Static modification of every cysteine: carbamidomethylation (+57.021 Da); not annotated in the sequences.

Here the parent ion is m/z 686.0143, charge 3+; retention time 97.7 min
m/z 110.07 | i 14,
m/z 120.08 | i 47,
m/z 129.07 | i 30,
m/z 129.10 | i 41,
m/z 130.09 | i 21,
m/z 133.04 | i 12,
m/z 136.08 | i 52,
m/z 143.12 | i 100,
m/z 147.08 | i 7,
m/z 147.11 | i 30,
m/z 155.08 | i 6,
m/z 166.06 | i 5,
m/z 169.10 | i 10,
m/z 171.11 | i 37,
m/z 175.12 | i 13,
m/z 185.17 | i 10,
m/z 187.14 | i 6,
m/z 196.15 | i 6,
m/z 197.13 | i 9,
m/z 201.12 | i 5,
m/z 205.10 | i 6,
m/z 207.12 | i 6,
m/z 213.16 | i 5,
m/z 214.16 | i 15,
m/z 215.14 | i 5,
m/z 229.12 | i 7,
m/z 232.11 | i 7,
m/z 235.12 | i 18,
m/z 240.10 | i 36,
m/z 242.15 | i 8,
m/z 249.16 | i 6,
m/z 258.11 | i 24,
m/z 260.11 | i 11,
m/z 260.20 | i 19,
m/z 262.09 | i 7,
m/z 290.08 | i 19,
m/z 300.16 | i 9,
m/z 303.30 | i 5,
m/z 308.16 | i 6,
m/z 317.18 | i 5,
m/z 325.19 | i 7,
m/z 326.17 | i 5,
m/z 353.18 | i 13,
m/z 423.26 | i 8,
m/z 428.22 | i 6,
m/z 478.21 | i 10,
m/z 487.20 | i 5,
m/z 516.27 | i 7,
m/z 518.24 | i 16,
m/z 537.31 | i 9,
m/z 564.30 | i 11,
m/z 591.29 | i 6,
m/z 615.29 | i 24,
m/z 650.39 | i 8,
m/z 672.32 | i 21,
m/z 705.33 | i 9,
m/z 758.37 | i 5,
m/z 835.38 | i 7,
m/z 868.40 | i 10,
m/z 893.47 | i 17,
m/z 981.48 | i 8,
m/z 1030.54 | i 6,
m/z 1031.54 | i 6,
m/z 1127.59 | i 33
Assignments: y_1 = 147.11 | y_2 = 260.20 | y_3 = 423.26 | y_4 = 537.31 | y_5 = 650.39 | y_7 = 893.47 | y_8 = 1030.54 | y_9 = 1127.59 | y_9(2+) = 564.30 | y_12(2+) = 758.37 | b_2 = 171.11 | b_3 = 300.16 | b_4 = 428.22 | y_1-H2O = 129.10 | y_1-NH3 = 130.09 | y_5-NH3(2+) = 317.18 | a_2 = 143.12 | int IV-CO = 185.17 | int PH-CO = 207.12 | int IV = 213.16 | int QI-CO = 214.16 | int VC-CO = 232.11 | int PH = 235.12 | int EQ-H2O = 240.10 | int QI = 242.15 | int EQ = 258.11 | int VC = 260.11 | int CE-CO = 262.09 | int CE = 290.08 | int EPHN = 478.21 | int PHNEI = 591.29 | int PHNEIN = 705.33 | H immonium = 110.07 | C(cam) immonium = 133.04 | Y immonium = 136.08 | y_8+i = 1031.54
Leading candidate: GLEQIVCEPHNEINYLK
Assignment confidence: 0.99
Molecular formula: C90H142N24O29S
Mass error: +5.6 ppm
Share of listed intensity explained: 68%
Backbone bonds with an ion: 12 of 16
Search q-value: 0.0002
Observed mass: 2055.021 Da
Stretches of unproven order: G1-L2, V6-E8, N11-E12

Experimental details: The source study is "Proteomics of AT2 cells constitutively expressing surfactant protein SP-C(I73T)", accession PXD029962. This sample is of Mus musculus origin. Conditions of this sample: strain: C57BL/6J; material: isolated lung alveolar type 2 cells; genotype: Sftpc I73T knock-in (I73T/CreERT). Enzyme used for proteolysis: trypsin. MS2 spectra: HCD, acquired on Q Exactive HF.